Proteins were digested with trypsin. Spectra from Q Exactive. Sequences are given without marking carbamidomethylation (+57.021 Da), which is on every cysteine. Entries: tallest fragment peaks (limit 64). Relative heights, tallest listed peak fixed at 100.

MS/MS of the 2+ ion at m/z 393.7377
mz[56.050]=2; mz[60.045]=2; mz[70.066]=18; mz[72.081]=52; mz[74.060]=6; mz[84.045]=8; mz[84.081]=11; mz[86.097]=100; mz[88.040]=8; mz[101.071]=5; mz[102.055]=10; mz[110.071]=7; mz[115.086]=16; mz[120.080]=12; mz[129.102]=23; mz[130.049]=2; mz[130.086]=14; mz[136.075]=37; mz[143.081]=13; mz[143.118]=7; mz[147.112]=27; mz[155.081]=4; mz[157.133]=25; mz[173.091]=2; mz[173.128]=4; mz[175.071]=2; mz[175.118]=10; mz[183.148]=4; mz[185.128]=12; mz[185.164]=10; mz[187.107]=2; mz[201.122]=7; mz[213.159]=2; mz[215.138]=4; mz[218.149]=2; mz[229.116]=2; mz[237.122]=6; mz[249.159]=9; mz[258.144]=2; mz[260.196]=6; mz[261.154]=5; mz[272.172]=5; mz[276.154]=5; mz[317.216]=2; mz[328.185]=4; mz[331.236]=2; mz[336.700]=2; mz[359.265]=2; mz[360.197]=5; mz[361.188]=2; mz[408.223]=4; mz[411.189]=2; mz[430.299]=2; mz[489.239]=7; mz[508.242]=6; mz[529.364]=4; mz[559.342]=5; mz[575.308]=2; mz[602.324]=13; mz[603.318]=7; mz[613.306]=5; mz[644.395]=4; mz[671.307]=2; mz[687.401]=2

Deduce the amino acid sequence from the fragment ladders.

The precursor ion at m/z 393.7377 carries charge 2+, so its neutral mass is 785.461 Da.

Reading from the C-terminal end, the y series starts at water plus a proton (19.018):
y1 147.112: +128.094 = K
y2 218.149: +71.037 = A
y3 317.216: +99.067 = V
y4 430.299: +113.083 = L/I
y5 529.364: +99.065 = V
y6 644.395: +115.031 = D
How far from the last y ion to MH+? 142.07 = a gap consistent with A + A

Combined: <142.07>DVLVAK. These steps give only the mass of each gap. L is written for L/I.

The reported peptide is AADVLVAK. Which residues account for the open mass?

142.07: AA, 142.074 by calculation
Total: 785.465 Da calculated, 785.461 Da from the precursor.

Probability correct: 99%
Assignments: 86.097: immonium L/I; 72.081: immonium V; 147.112: y1; 129.102: y1-H2O; 115.086: a2; 130.086: y1-NH3; 143.081: b2; 84.081: immonium K-NH3; 185.164: internal VL-CO; 88.040: immonium D; 201.122: y2-NH3; 328.185: internal DVL; 644.395: y6; 529.364: y5; 213.159: internal VL; 430.299: y4; 218.149: y2; 317.216: y3